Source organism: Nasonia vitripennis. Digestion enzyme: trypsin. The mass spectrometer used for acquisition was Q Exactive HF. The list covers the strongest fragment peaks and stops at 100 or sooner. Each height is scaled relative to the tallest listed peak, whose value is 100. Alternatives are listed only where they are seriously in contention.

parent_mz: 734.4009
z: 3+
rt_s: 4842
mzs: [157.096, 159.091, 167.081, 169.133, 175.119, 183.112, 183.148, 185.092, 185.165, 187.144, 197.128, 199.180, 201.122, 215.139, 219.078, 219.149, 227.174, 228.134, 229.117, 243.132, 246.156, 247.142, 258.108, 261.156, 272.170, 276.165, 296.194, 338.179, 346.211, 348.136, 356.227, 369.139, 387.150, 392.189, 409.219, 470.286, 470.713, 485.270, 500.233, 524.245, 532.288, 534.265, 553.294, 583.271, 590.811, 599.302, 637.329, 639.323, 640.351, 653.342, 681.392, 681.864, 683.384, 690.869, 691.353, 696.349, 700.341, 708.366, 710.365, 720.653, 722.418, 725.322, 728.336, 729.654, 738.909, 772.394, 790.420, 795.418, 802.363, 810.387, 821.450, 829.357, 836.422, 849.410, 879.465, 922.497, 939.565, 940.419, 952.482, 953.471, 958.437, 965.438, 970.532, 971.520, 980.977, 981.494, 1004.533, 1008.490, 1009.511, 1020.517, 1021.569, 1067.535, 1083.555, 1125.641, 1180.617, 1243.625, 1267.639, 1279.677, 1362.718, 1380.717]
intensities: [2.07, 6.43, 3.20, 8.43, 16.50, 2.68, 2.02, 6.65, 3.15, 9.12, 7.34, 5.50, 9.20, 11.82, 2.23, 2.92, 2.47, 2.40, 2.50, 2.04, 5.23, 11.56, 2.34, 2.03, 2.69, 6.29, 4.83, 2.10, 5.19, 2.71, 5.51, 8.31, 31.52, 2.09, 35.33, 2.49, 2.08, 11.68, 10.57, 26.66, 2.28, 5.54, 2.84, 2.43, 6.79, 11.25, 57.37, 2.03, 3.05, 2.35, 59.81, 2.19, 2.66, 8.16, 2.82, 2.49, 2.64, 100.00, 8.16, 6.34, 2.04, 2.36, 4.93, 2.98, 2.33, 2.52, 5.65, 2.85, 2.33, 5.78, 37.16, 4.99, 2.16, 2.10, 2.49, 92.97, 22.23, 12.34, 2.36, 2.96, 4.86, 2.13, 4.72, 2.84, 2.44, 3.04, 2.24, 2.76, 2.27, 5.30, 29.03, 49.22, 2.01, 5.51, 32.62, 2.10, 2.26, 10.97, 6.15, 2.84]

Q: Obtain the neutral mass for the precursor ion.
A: Subtract 1.00728 from the m/z and multiply the result by 3: 2200.181 Da.

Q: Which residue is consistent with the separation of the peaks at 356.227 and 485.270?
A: The peaks are 129.043 apart, matching glutamate (E) with residue mass 129.043.

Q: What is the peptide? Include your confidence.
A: KVQEPVPSSDLVTLAIDYAR
Confidence: very strong
Alternatives: none in contention

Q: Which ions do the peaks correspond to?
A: y6 708.37, y8 922.50, b6 681.39, y5 637.33, b10 1067.54, y7 821.45, y3 409.22, b11 1180.62, internal-PSSD 387.15, y9 1021.57, y4 524.25, y1 175.12, internal-TL 215.14, b4 485.27, internal-PSSDLV 599.30, b12 1279.68, internal-PSSDL 500.23, internal-VT 201.12, internal-TL-28 187.14, internal-PV-28 169.13, b13(2+) 690.87, internal-PV 197.13, b11(2+) 590.81, internal-PS 185.09, b13-18 1362.72, b10(2+) 534.27, b3 356.23, y2 246.16, internal-PS-18 167.08, b12(2+) 640.35, internal-VT-18 183.11, internal-DL 229.12, internal-PVPSSD 583.27, internal-VQ 228.13, internal-QE 258.11, y9-17 1004.53, b13-18(2+) 681.86, y3-17 392.19, internal-PS-28 157.10

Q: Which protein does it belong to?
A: 26S proteasome non-ATPase regulatory subunit 8 (A0A7M7LMI2), residues 245 to 264.

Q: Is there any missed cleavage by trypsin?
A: Missed sites: 1, after K1.

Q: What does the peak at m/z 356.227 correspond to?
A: m/z 356.227 represents b3, namely the first 3 residues (KVQ), charge 1+.

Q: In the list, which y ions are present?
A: y1, y2, y3, y4, y5, y6, y7, y8 and y9.